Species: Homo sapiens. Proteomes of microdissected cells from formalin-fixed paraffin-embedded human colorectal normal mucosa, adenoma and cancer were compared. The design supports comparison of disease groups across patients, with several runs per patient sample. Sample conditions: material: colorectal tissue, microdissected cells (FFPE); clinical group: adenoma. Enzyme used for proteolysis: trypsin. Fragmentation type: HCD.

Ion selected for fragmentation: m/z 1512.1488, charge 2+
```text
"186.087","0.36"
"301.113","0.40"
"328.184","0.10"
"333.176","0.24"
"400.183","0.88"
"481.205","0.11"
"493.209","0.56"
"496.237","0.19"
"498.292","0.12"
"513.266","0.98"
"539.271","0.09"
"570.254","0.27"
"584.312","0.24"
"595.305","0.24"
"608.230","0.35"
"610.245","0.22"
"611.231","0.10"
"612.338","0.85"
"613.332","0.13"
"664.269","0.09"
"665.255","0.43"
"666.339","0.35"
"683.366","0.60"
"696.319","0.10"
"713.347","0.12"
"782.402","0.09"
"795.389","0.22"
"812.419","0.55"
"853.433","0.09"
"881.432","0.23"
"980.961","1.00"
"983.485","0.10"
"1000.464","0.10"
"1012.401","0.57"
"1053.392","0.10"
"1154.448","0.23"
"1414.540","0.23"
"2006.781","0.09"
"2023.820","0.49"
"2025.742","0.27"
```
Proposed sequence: NADVLVAESTPPGNDEPYTEQMGN[Deamidated]C[Carbamidomethyl]GEK (prob. 99%)
Molecular formula: C124H191N33O51S2 | Mass error: +0.7 ppm | Neutral mass: 3022.283 Da | Stretches of unproven order: N1-A2, S9-T10, P11-E16, P17-Y18, E20-M22, G26-K28
Fragment annotation:
```text
"186.087","0.36" = b2
"301.113","0.40" = b3
"328.184","0.10" = int DVL
"333.176","0.24" = y3
"400.183","0.88" = b4
"481.205","0.11" = int PPGND
"493.209","0.56" = y4
"496.237","0.19" = b5-NH3
"498.292","0.12" = ?
"513.266","0.98" = b5
"539.271","0.09" = ?
"570.254","0.27" = ?
"584.312","0.24" = ?
"595.305","0.24" = b6-NH3
"608.230","0.35" = y5
"610.245","0.22" = int PPGNDE
"611.231","0.10" = ?
"612.338","0.85" = b6
"613.332","0.13" = ?
"664.269","0.09" = ?
"665.255","0.43" = y6
"666.339","0.35" = b7-NH3
"683.366","0.60" = b7
"696.319","0.10" = ?
"713.347","0.12" = ?
"782.402","0.09" = ?
"795.389","0.22" = b8-NH3
"812.419","0.55" = b8
"853.433","0.09" = ?
"881.432","0.23" = b9-H2O
"980.961","1.00" = ?
"983.485","0.10" = b10-NH3
"1000.464","0.10" = ?
"1012.401","0.57" = y18 2+
"1053.392","0.10" = y9
"1154.448","0.23" = y10
"1414.540","0.23" = y12
"2006.781","0.09" = y18-NH3
"2023.820","0.49" = y18
"2025.742","0.27" = ?
```